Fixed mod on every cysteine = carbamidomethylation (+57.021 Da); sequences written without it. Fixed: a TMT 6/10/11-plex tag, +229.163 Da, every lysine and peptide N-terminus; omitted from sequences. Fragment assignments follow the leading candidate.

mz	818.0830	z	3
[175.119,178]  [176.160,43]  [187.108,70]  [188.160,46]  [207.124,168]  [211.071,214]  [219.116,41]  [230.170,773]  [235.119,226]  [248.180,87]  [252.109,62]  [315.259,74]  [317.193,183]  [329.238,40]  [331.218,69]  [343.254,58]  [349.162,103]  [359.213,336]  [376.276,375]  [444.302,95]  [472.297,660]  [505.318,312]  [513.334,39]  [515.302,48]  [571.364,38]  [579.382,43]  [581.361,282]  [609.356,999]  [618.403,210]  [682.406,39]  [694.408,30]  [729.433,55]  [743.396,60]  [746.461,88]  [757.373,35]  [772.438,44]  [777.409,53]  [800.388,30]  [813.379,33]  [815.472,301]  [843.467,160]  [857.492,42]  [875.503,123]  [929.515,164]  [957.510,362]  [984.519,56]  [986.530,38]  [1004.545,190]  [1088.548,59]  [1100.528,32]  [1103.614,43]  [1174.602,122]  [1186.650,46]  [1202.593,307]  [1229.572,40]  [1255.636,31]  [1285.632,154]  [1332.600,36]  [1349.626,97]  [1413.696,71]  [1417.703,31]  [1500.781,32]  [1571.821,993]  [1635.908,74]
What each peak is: 207.124 internal HP-CO; 230.170 intact tag; 235.119 internal HP; 252.109 internal HN; 331.218 a1; 349.162 internal PHN; 359.213 b1; 376.276 y1; 444.302 a2; 472.297 b2; 505.318 y2; 581.361 a3; 609.356 b3; 618.403 y3; 729.433 y4-NH3; 746.461 y4; 815.472 a5; 843.467 b5; 857.492 y5-H2O; 875.503 y5; 929.515 a6; 957.510 b6; 986.530 y6-H2O; 1004.545 y6; 1088.548 b7; 1103.614 y7; 1174.602 a8; 1186.650 y8-CH4SO; 1202.593 b8; 1285.632 b9-CH4SO; 1332.600 b9-NH3; 1349.626 b9
Ranked matches: {"EIHPHNMNM(+15.99)VEEQIEK": "very likely"}
Mods: oxidation on M9 | Chemical formula: C99[13C]8H172N26[15N]2O33S2 | Precursor mass error: -0.8 ppm | Explained intensity: 71% | Bonds covered: 14 of 15

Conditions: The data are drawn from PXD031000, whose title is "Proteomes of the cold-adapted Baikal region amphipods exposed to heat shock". The sample: organism: Eulimnogammarus cyaneus; material: whole body; mixed conditions: heat shock (24.6 °C, 24 h), control 6 °C before and after exposition, pooled reference. The proteins had been digested by trypsin. The instrument was Q Exactive. Processing: isotope clusters collapsed and converted to charge 1; other peaks left as measured.